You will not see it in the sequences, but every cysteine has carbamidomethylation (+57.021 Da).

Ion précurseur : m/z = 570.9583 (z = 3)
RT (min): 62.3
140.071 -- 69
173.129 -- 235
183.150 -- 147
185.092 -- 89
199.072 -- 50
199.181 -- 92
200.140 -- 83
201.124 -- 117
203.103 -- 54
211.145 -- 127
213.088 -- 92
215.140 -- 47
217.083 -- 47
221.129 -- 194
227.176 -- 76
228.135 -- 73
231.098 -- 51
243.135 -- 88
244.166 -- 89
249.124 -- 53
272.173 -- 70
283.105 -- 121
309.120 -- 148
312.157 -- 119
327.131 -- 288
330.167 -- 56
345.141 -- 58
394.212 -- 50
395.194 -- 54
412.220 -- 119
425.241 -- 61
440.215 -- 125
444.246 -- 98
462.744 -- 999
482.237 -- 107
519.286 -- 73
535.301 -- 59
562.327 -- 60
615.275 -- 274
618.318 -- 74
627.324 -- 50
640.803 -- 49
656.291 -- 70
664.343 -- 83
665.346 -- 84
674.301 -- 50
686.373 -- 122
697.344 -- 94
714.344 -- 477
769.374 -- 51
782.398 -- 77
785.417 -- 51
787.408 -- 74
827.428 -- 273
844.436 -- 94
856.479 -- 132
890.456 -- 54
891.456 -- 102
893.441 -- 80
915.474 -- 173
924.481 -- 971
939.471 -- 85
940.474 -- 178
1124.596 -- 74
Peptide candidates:
1. ETNLESLPLVDTHS[Formyl]K, probability 55%
2. ETNLESLPLVDT[Formyl]HSK, probability 30%
The fragments leave the site open.
Assigned peaks for the first candidate: 173.129 [internal SL-28], 183.150 [internal LP-28], 199.072 [internal ES-18], 200.140 [internal NL-28], 201.124 [internal SL], 203.103 [a2], 211.145 [internal LP], 213.088 [b2-18], 215.140 [internal LE-28], 217.083 [internal ES], 228.135 [internal NL], 231.098 [b2], 243.135 [internal LE], 312.157 [internal LES-18], 327.131 [b3-18], 330.167 [internal LES], 345.141 [b3], 425.241 [internal PLVD], 440.215 [b4-18], 462.744 [y8^2], 482.237 [y4-18], 519.286 [y9^2], 615.275 [y5], 618.318 [y11-18^2], 627.324 [y11^2], 656.291 [b6-18], 674.301 [b6], 714.344 [y6], 769.374 [b7-18], 827.428 [y7], 924.481 [y8], 1124.596 [y10]

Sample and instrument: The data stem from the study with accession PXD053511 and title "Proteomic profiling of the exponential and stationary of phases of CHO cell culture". Origin (species): Cricetulus griseus. A non-antibody-producing CHO-K1GS cell line was grown in shake flasks to compare the proteome of exponential and stationary growth phases. Cells were harvested at 96 h (exponential, n = 4 flasks) and at 168 h (stationary, n = 4 flasks) after seeding. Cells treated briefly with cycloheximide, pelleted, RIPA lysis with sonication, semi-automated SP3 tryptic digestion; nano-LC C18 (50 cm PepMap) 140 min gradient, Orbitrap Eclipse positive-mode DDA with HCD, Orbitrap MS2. Experimental condition: strain: CHO-K1GS (non-antibody producing); material: cell pellet; medium: CD FortiCHO with 4 mM L-glutamine; treatment: cycloheximide before harvest; dose: 100 µg/ml for 5 min; time: 96 h (exponential phase). Enzyme: trypsin. Precursors were fragmented using HCD; instrument: Orbitrap Eclipse.